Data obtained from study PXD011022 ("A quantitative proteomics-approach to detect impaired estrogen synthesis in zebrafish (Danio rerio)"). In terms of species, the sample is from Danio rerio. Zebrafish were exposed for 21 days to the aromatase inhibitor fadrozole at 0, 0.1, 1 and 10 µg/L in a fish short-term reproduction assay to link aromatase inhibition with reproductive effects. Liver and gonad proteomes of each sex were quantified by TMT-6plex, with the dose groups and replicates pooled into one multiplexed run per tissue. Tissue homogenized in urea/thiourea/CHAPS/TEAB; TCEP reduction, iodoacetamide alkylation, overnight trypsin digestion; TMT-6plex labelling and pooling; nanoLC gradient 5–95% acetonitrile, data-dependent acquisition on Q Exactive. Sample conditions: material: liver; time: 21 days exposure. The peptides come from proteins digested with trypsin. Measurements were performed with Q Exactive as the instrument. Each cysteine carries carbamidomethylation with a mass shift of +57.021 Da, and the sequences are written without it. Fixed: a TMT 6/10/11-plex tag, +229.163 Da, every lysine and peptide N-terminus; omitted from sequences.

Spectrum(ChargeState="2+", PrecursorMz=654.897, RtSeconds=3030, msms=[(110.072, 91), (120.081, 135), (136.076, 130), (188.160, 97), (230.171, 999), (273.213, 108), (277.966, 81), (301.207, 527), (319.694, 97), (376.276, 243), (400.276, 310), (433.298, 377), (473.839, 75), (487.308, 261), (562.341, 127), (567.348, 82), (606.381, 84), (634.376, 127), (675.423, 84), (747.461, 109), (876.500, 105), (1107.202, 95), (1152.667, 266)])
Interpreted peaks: 376.276 y1 +K | 433.298 y2 +G | 562.341 y3 +E | 675.423 y4 +L | 301.207 b1 +A | 400.276 b2 +V | 487.308 b3 +S | 634.376 b4 +F | 747.461 b5 +L | 876.500 b6 +E | 273.213 a1 | 606.381 a4 | 120.081 F immonium | 230.171 intact tag
Candidate peptides: {"AVSFLEGK": "very strong, 99%"}
Mods: only the fixed ones | Chemical formula: C55[13C]8H103N11[15N]2O16 | Calculated monoisotopic mass: 1307.7855 Da | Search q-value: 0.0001 | Protein match: Complement C3a.1 precursor (c3a.1, A0A8M1P7C1) | Observed mass: 1307.779 Da | Order not shown by the fragments: none